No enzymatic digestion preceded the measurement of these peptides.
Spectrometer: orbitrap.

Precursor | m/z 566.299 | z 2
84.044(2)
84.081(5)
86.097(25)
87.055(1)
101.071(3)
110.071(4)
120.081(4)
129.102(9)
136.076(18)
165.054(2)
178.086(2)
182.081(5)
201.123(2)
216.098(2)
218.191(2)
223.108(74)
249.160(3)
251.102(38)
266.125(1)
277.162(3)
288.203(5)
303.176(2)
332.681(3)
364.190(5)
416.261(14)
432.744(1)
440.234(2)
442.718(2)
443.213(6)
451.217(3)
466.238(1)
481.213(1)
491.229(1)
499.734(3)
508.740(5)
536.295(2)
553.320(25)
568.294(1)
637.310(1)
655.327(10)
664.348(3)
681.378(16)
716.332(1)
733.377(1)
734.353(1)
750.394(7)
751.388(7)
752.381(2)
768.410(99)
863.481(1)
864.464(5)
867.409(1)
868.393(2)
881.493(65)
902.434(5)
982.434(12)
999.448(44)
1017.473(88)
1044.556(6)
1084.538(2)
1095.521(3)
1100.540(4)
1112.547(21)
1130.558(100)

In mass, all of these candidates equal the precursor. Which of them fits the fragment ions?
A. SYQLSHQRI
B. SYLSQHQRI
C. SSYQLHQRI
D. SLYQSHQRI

It's B: SYLSQHQRI. Ion types: b and y; matched: 8 for A, 12 for B, 6 for C and 10 for D.

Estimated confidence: 99%
Explained peaks: y6 at 768.410 | a2 at 223.108 | y7 at 881.493 | b2 at 251.102 | imm. L/I at 86.097 | y4 at 553.320 | imm. Y at 136.076 | y5 at 681.378 | y3 at 416.261 | y6-H2O at 750.394 | y6-NH3 at 751.388 | y8 at 1044.556 | y2 at 288.203 | y7-NH3 at 864.464 | b3 at 364.190 | imm. H at 110.071 | y5-NH3 at 664.348 | y5-NH3++ at 332.681 | b4 at 451.217 | y4++ at 277.162 | imm. Q at 101.071 | internal LS at 201.123 | internal SQ at 216.098 | imm. Q-NH3 at 84.044 | y4-NH3 at 536.295 | b6 at 716.332 | internal LSQH at 466.238 | internal QH at 266.125 | y7-H2O at 863.481 | internal SQHQ at 481.213